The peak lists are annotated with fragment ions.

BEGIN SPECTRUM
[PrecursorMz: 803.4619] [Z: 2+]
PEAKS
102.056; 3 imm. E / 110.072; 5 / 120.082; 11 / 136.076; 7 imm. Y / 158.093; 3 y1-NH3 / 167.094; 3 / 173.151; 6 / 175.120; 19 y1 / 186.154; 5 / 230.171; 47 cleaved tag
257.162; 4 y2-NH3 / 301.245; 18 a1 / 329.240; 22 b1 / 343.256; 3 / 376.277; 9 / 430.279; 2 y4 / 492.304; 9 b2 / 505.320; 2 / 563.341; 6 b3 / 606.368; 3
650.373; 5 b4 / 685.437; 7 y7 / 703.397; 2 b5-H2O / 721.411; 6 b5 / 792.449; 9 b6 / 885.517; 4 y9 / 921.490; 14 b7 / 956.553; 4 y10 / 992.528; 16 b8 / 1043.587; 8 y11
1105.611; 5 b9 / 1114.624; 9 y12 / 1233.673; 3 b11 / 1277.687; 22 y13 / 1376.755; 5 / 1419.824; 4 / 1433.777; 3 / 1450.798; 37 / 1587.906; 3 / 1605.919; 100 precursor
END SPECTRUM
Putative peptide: (tmt)-VYASAAEALAGVVR, 0.99
PTMs: a TMT 6/10/11-plex tag on the N-terminus
Formula: C69[13C]4H121N18[15N]O21
Matched intensity: 78%
Bond coverage: 12 of 13
Protein match: CoA transferase subunit A (H16_A1331, Q0KC00)
Taxon: Cupriavidus necator
Observed mass: 1604.909 Da
Stretches of unproven order: none

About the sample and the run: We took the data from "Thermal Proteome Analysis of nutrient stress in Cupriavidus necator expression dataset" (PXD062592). Derived from Cupriavidus necator H16. The digest was prepared with trypsin. The instrument in this experiment was Q Exactive. Fragment peaks have been charge-reduced to 1+ wherever their charge could be determined.